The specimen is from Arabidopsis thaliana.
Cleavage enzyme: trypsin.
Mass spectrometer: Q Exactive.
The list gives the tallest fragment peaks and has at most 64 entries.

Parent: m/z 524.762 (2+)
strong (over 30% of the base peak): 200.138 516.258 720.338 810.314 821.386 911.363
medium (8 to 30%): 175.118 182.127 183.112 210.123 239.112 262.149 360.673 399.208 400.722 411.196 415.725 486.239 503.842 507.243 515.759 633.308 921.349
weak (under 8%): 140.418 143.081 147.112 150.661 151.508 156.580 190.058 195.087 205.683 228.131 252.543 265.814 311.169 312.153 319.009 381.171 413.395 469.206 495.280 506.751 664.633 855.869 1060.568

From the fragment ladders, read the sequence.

The neutral mass of the precursor (m/z 524.762, 2+) is 1047.509 Da.

y ions: C-terminus first, starting mass water plus a proton (19.018):
y1 175.118: +156.100 = R
y2 262.149: +87.031 = S
y3 399.208: +137.059 = H
y4 486.239: +87.031 = S
y5 633.308: +147.069 = F
y6 720.338: +87.030 = S
y7 821.386: +101.048 = T
Last y ion to MH+: 227.13 = maybe A + R, or L/I + N, or Q + V; order not shown

These singly charged ions give only part of the sequence: [227.13 Da]TSFSHSR.

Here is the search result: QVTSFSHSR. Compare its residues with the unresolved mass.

QV weighs 227.127, for the gap of 227.13.
The peptide's calculated mass is 1047.510 Da.

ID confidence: 0.99
Explained peaks:
y1: 175.118
a2: 200.138
b2-H2O: 210.123
b2: 228.131
y2: 262.149
b3-H2O: 311.169
b3-NH3: 312.153
y6 2+: 360.673
y3: 399.208
y7 2+: 411.196
y4: 486.239
prec-H2O 2+: 515.759
y5: 633.308
y6: 720.338
y7: 821.386